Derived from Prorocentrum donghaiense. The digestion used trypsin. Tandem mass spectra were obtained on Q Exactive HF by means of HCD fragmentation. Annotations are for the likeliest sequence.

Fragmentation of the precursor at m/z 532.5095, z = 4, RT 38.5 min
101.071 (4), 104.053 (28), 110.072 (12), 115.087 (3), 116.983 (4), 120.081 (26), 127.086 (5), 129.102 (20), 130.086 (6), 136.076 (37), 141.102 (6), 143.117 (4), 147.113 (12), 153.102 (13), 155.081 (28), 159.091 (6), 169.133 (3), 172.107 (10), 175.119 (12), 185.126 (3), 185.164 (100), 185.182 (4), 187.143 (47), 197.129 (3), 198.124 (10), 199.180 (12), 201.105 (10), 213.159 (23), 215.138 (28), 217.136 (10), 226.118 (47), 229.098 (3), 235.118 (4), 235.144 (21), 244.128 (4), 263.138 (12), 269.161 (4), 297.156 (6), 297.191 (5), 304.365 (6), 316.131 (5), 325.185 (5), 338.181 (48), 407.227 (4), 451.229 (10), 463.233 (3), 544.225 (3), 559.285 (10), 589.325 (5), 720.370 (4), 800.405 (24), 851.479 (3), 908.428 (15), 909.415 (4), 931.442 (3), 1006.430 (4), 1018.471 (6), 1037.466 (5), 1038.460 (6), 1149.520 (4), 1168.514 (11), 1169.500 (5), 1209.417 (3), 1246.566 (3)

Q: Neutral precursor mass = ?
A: 2126.009 Da, obtained as 4 × (m/z − 1.00728).

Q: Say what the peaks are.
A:
- y1, 175.119
- y2, 338.181
- y5+++, 235.118
- y6, 800.405
- y7, 931.442
- y8, 1018.471
- y9, 1149.520
- y10, 1246.566
- b2, 263.138
- b6, 559.285
- a2, 235.144
- internal APG, 226.118
- internal APGA, 297.156
- internal PMS, 316.131
- internal PGAPGA, 451.229
- internal PPMSM, 544.225
- immonium M, 104.053
- immonium H, 110.072
- immonium Y, 136.076

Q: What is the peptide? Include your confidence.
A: VYAPGAPGAPPMSMPHLDYR (prob. 99%)